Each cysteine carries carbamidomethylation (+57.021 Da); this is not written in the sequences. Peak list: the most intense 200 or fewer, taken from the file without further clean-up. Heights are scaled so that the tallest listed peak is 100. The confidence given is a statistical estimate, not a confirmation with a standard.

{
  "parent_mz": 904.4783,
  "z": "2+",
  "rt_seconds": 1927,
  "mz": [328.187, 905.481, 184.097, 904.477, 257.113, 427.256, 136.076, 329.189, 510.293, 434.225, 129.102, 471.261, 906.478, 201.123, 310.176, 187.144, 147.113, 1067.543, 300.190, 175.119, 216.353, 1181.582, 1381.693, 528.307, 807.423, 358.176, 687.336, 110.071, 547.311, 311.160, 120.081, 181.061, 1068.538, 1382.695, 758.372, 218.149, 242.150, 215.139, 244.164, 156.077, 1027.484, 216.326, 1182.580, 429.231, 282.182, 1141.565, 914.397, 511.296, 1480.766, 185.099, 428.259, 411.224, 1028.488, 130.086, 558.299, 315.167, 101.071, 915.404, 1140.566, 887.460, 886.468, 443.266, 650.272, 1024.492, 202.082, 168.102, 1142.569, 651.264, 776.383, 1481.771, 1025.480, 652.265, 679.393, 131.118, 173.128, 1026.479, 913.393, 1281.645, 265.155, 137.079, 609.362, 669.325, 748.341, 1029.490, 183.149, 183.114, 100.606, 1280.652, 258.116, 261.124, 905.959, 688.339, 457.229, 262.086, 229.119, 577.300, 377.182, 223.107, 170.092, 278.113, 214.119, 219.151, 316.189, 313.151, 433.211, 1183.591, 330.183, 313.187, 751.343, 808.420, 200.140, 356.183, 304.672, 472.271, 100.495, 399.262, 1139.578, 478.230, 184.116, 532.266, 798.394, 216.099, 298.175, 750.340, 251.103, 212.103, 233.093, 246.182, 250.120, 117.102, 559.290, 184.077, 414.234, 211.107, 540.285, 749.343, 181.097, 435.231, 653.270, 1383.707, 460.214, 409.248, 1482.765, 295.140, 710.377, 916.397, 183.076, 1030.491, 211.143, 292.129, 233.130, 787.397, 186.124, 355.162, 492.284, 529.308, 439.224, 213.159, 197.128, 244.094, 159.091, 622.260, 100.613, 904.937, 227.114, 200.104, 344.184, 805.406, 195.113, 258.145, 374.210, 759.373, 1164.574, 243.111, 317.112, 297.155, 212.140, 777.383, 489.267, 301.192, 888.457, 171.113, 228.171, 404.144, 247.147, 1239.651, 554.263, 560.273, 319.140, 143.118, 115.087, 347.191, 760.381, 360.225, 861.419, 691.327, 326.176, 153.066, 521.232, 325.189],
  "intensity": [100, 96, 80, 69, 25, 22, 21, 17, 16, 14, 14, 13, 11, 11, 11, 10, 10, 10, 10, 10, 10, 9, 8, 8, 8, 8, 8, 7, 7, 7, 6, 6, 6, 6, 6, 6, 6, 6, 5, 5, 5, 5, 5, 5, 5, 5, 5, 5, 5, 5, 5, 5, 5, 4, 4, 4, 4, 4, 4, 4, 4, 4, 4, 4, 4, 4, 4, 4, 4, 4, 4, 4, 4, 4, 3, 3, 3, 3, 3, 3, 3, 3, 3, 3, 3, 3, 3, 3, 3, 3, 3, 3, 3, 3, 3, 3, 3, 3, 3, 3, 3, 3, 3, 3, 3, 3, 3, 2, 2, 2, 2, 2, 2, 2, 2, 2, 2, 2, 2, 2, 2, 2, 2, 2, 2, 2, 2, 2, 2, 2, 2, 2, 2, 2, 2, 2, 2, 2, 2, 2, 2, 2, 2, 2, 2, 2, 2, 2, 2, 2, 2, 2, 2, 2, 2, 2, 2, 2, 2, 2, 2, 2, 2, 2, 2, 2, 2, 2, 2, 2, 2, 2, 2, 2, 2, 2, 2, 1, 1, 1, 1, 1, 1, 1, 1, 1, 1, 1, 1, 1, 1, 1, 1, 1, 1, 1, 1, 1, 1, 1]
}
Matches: {"VK(+100.02)VTVNYPPYISEAK": "secure"}
Mods: succinylation on K2 | Formula: C84H130N18O26 | Theoretical neutral mass: 1806.9404 Da | Explained intensity: 47% | Bond coverage: 12 of 14 | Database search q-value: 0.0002 | From protein: Neurotrimin (Ntm, Q99PJ0) | Residues: 215-229 | Neutral mass: 1806.942 Da | Order not shown by the fragments: V1-K2, Y7-P8
Assignments: 129.102 (y1-H2O); 130.086 (y1-NH3); 136.076 (Imm-Y); 137.079 (Imm-Y 13C); 147.113 (y1); 186.124 (int VN-CO); 195.113 (int PP); 200.140 (y2-H2O); 201.123 (y2-NH3); 214.119 (int VN); 218.149 (y2); 233.130 (int YP-CO); 250.120 (int NY-CO); 261.124 (int YP); 278.113 (int NY); 297.155 (int TVN-H2O); 300.190 (a2); 301.192 (a2 13C); 310.176 (b2-H2O); 311.160 (b2-NH3); 315.167 (int TVN); 328.187 (b2); 329.189 (b2 13C); 347.191 (y3); 358.176 (int YPP); 374.210 (int PYI); 377.182 (int VNY); 399.262 (a3); 409.248 (b3-H2O); 414.234 (int VTVN); 427.256 (b3); 428.259 (b3 13C); 434.225 (y4); 435.231 (y4 13C); 471.261 (int PPYI); 478.230 (int TVNY); 510.293 (b4-H2O); 511.296 (b4-H2O 13C); 528.307 (b4); 529.308 (b4 13C); 547.311 (y5); 609.362 (b5-H2O); 687.336 (int PPYISE); 688.339 (int PPYISE 13C); 710.377 (y6); 787.397 (b13-NH3 2+); 807.423 (y7); 808.420 (y7 13C); 886.468 (b7-H2O); 887.460 (b7-NH3); 888.457 (b7-NH3 13C); 904.477 (precursor 2+); 1067.543 (y9); 1068.538 (y9 13C); 1181.582 (y10); 1182.580 (y10 13C); 1183.591 (y10 13C2); 1280.652 (y11); 1281.645 (y11 13C); 1381.693 (y12); 1382.695 (y12 13C); 1383.707 (y12 13C2); 1480.766 (y13); 1481.771 (y13 13C); 1482.765 (y13 13C2)

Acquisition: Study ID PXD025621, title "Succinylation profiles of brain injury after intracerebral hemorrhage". Taxon: Mus musculus. Experimental condition: strain: C57BL/6; material: brain tissue; treatment: sham (saline injection); time: 3 days after surgery; extract: succinyllysine-enriched peptides. Protein digestion was performed with trypsin. Instrument: Q Exactive HF, HCD.